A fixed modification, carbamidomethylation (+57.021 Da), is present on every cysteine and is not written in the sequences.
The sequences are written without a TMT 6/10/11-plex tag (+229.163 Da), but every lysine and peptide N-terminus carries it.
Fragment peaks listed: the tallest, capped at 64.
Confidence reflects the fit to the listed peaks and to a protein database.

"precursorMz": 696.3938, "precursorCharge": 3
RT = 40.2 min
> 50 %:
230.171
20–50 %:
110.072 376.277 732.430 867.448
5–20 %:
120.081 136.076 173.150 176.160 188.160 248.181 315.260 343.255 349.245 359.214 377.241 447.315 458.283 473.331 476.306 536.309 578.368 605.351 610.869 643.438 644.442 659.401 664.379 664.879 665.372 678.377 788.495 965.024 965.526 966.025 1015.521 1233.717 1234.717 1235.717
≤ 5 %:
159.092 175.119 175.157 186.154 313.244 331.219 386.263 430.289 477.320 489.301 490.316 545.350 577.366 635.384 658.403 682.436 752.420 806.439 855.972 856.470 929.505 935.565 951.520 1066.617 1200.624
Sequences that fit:
1) FVEFDMKPVCK | very strong
Modified residues: only the fixed ones
Formula: C88[13C]12H158N17[15N]3O23S2
Calculated monoisotopic mass: 2086.1564 Da
Mass error: +1.5 ppm
Share of listed intensity explained: 50%
Bonds covered: 9 of 10
Order not shown by the fragments: P8-V9
Peak identities:
* 120.081 = imm F
* 230.171 = tag ion
* 349.245 = a1
* 376.277 = y1
* 377.241 = b1
* 476.306 = b2
* 536.309 = y2
* 545.350 = y5++
* 605.351 = b3
* 610.869 = y6++
* 678.377 = b7++
* 732.430 = y4
* 752.420 = b4
* 806.439 = y9++
* 855.972 = y10++
* 856.470 = y10++ 13C
* 867.448 = b5

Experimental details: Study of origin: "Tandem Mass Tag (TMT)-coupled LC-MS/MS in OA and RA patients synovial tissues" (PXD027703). Sample species: Homo sapiens. Sample conditions: run type: fraction series; material: synovial tissue; mixed groups: rheumatoid arthritis pools and osteoarthritis pools; extract: high pH reversed-phase peptide fraction. Digestion enzyme: trypsin. Acquisition details: instrument Q Exactive, fragmentation HCD.